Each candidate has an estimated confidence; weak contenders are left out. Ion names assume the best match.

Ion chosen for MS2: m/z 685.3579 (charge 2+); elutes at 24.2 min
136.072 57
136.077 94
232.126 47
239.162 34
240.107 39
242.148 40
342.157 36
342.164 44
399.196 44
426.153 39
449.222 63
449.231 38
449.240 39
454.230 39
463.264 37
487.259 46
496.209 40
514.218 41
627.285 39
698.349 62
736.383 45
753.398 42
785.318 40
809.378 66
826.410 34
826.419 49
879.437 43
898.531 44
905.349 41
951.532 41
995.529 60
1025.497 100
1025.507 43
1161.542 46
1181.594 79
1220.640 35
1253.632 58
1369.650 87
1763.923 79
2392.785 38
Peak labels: y(2) 232.126; int AGL 242.148; b(5)-H2O 496.209; b(5) 514.218; b(7) 698.349; b(8)-NH3 809.378; b(8) 826.410; b(9)-H2O 879.437; b(11) 1025.497; y(11)-NH3 1025.507; b(13)-NH3 1220.640
Peptide matches:
1. QQADALAQAAGLVN, probability 0.90
Modified residues: none | Calculated mass: 1368.6997 Da | Precursor error: +1.1 ppm | Cleavages seen: 5 of 13 | Stretches of unproven order: Q1-A5, L6-A7, A9-G11, V13-N14

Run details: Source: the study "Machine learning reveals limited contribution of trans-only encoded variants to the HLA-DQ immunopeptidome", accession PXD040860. Taxonomy: Homo sapiens. Sample conditions: run type: fraction series; strain: IHW09090; material: HLA-homozygous B lymphoblastoid cells; medium: RPMI with 15% fetal bovine serum and sodium pyruvate; extract: HLA-DQ-bound peptides (SPVL3 antibody affinity eluate); fraction: RP-HPLC fraction 22. Sample preparation did not include digestion with a protease. Note that the instrument was TripleTOF 5600.